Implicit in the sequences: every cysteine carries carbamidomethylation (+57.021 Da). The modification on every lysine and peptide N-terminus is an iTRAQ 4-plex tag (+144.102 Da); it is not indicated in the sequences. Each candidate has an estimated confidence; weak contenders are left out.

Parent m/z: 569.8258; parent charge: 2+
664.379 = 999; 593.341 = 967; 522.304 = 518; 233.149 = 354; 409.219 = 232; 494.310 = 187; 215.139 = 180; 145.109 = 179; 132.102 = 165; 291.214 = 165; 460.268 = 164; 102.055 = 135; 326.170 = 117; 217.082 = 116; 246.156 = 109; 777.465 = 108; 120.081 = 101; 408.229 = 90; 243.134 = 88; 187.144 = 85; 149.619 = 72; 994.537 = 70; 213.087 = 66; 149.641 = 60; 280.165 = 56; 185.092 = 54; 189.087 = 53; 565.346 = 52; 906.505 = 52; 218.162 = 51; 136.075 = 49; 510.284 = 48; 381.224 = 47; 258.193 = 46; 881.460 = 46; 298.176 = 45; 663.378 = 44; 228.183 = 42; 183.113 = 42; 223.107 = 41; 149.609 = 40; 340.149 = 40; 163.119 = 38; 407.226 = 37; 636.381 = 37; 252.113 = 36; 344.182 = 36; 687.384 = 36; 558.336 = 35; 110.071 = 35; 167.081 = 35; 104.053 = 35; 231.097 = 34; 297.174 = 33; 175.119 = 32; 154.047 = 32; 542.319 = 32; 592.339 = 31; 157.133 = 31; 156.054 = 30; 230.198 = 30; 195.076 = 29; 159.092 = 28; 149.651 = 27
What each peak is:
imm(E)	102.055
y1+	132.102
imm(Y)	136.075
whole tag	145.109
internal-ET-H2O	213.087
y2-H2O+	215.139
a1+	218.162
internal-ET	231.097
y2+	233.149
internal-LE	243.134
b1+	246.156
y3-H2O+	344.182
a2+	381.224
b2+	409.219
a3+	494.310
b3+	522.304
a4+	565.346
b4+	593.341
a5+	636.381
b5+	664.379
b6+	777.465
b7+	906.505
Putative peptide: TYLAALETL
Chance of being right: 0.99
Could also be: none
Mods: only the fixed ones | Calculated monoisotopic mass: 1137.6403 Da | Explained intensity: 67% | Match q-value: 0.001 | Source protein: Aldehyde dehydrogenase, mitochondrial (Aldh2, P47738) | Residues: 119-127 | Organism: Mus musculus | Peptide ends: one end was not made by the enzyme | Order not fixed by the main ion series: none

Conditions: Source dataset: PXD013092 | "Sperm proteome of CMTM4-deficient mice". The sample was obtained from Mus musculus. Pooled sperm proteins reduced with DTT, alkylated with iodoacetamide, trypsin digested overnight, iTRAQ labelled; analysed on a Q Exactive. Sample details: material: sperm; itraq mix: Cmtm4 knockout and wild type. Protease: trypsin. The spectra were recorded on Q Exactive.